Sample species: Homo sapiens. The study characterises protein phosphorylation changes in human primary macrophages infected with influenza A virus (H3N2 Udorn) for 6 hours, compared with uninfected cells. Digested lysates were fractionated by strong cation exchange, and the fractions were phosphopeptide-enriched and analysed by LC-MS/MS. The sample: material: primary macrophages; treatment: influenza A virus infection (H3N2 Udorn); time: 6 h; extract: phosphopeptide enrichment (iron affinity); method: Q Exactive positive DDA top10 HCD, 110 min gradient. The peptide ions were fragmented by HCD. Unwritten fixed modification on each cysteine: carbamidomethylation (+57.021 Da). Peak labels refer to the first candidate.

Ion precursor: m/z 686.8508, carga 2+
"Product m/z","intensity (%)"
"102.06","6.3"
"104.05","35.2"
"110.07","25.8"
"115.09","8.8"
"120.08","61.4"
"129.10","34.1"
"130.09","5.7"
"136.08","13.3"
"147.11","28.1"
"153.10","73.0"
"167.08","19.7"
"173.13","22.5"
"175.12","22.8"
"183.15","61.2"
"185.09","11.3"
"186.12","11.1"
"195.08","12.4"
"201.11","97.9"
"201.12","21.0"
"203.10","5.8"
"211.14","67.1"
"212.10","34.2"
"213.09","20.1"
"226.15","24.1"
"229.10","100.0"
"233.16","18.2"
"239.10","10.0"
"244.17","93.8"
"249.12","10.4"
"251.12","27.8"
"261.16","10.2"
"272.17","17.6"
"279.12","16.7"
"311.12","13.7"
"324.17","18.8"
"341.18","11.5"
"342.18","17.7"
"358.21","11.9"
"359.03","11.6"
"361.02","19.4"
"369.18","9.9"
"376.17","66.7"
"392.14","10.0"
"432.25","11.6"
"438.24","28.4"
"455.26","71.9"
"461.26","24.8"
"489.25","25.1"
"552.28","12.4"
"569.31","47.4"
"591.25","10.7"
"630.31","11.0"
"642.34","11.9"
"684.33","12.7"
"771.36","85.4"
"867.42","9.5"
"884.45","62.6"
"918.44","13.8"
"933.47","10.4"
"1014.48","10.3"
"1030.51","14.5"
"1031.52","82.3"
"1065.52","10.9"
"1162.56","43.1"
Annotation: 147.11 [y1 +K], 244.17 [y2 +P], 358.21 [y3 +N], 455.26 [y4 +P], 569.31 [y5 +N], 684.33 [y6 +D], 771.36 [y7 +S], 884.45 [y8 +L], 1031.52 [y9 +F], 1162.56 [y10 +M], 630.31 [y11^2 +P], 211.14 [b2 +LP], 342.18 [b3 +M], 489.25 [b4 +F], 918.44 [b8], 129.10 [y1-18], 130.09 [y1-17], 226.15 [y2-18], 341.18 [y3-17], 438.24 [y4-17], 552.28 [y5-17], 867.42 [y8-17], 1014.48 [y9-17], 324.17 [b3-18], 183.15 [a2], 461.26 [a4], 173.13 [int(LS-28)], 201.11 [int(PM-28)], 201.12 [int(LS)], 212.10 [int(NP)], 229.10 [int(PM)], 233.16 [int(FL-28)], 251.12 [int(MF-28)], 261.16 [int(FL)], 279.12 [int(MF)], 376.17 [int(PMF)], 104.05 [imm M], 120.08 [imm F]
First choice: LPMFLSDNPNPK
Conf.: near certain, 99%
Precursor error: +1.0 ppm
Intensity explained: 78%
Cleavages seen: 11 of 11
Precursor neutral mass: 1371.687 Da